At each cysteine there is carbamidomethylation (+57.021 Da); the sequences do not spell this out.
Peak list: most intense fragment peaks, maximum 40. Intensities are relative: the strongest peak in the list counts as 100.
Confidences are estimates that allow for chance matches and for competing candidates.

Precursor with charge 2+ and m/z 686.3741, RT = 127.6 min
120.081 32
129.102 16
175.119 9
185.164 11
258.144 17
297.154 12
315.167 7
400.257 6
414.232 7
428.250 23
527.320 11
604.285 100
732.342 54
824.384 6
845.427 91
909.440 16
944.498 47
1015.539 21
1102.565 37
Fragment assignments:
| m/z | ion |
|---|---|
| 175.119 | y(1) +R |
| 604.285 | y(6) |
| 732.342 | y(7) +Q |
| 845.427 | y(8) +I |
| 944.498 | y(9) +V |
| 1015.539 | y(10) +A |
| 1102.565 | y(11) +S |
| 428.250 | b(5) |
| 527.320 | b(6) +V |
| 129.102 | a(2) |
| 400.257 | a(5) |
| 258.144 | int GIS |
Leading candidate: VGISAVIQPGGSMR (high, 99%)
Modified residues: none
Elemental formula: C58H102N18O18S
Calculated mass: 1370.7340 Da
Error: -0.3 ppm
Neutral mass: 1370.734 Da
Order taken from the database: V1-I3, P9-M13

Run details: The sample was sourced from Pseudomonas putida KT2440. Sample conditions: strain: PaW85 (KT2440 isogenic); material: whole cells; genotype: wild type; medium: M9 glucose + casamino acids; time: mid-log phase. For digestion, trypsin was used. The instrument used was LTQ Orbitrap XL.